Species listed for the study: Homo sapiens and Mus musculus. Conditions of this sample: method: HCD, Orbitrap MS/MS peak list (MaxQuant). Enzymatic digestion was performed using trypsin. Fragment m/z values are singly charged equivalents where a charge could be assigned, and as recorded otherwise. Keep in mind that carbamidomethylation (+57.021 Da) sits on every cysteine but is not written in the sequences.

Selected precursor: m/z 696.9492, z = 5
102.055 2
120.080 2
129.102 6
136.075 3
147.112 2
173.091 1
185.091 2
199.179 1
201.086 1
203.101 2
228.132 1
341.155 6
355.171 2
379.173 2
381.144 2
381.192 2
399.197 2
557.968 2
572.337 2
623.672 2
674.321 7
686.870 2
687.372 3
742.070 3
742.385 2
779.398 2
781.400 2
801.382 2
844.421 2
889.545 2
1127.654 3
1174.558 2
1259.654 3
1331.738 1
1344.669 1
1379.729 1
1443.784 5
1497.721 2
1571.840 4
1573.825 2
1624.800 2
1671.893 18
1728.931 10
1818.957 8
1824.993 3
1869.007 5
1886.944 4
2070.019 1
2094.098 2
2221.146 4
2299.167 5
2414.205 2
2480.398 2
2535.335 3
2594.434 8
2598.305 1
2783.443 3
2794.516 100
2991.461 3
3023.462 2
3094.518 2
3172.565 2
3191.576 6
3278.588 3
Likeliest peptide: TTSPATDAGHVQETSEPSLQALESRQDDILKR
Reliability: highly likely, 90%
Modifications: none | Formula: C144H238N44O56 | Explained intensity: 14% | Bond coverage: 9 of 31 | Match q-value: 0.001 | Source protein: Aminoacyl tRNA synthase complex-interacting multifunctional protein 2 (Aimp2, Q8R010) | Species: Mus musculus | Neutral mass: 3479.710 Da | Residues the ladder does not order: T6-E16, P17-L19, E23-R32
Ions assigned: y(29) at 3191.576; y(16) at 1869.007; y(12) at 1443.784; y(13) at 1571.840; y(10) at 1259.654; y(11)²⁺ isotope at 687.372; y(30) at 3278.588; y(11)²⁺ at 686.870; y(27) at 3023.462; Imm-E at 102.055; y(16)³⁺ at 623.672; y(28) at 3094.518; b(2)-H2O at 185.091; b(2) at 203.101